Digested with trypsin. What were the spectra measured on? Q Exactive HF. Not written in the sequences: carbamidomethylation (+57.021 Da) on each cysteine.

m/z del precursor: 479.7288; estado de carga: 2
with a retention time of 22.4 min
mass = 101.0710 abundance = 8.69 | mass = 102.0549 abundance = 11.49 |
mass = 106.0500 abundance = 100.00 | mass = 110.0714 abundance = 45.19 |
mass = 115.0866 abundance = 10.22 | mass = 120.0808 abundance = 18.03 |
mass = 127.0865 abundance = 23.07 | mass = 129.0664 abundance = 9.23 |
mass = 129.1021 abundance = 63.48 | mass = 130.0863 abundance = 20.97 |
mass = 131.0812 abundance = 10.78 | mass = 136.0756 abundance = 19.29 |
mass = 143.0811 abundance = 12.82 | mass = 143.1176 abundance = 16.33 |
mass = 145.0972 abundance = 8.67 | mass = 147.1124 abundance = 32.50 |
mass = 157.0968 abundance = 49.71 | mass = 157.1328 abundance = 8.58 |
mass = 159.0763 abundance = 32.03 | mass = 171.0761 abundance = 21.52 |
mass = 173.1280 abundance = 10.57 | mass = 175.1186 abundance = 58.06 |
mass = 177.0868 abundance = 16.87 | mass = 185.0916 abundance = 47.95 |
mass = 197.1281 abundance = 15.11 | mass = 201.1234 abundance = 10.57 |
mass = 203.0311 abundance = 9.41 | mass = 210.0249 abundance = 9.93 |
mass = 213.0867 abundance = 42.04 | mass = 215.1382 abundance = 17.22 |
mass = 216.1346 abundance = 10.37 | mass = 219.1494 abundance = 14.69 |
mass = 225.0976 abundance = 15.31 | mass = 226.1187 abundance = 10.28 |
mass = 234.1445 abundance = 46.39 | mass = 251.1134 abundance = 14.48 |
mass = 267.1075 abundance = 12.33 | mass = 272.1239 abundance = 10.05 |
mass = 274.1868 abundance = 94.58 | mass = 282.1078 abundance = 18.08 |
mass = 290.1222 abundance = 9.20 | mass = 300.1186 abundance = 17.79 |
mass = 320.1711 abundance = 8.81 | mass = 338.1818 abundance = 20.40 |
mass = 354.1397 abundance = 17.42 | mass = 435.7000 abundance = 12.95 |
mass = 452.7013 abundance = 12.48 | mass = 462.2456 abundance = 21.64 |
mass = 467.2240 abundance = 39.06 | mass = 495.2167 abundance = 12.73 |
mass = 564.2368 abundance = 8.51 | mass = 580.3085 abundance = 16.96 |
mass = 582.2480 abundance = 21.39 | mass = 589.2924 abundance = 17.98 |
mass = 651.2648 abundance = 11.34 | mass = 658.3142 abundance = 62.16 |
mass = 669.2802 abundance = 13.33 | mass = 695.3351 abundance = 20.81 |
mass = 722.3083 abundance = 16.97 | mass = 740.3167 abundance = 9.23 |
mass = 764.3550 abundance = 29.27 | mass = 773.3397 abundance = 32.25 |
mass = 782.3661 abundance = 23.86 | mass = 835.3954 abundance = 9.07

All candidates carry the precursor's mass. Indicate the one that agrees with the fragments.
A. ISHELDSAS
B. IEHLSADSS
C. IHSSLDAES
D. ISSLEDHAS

The answer is A.

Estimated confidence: 0.99
Peaks accounted for:
* 102.0549 = imm. E
* 106.0500 = y1
* 110.0714 = imm. H
* 159.0763 = y2-H2O
* 173.1280 = a2
* 177.0868 = y2
* 201.1234 = b2
* 320.1711 = b3-H2O
* 338.1818 = b3
* 354.1397 = internal-SHE
* 467.2240 = b4
* 495.2167 = internal-HELD
* 580.3085 = b5
* 695.3351 = b6
* 740.3167 = y7-H2O
* 764.3550 = b7-H2O
* 782.3661 = b7
* 835.3954 = b8-H2O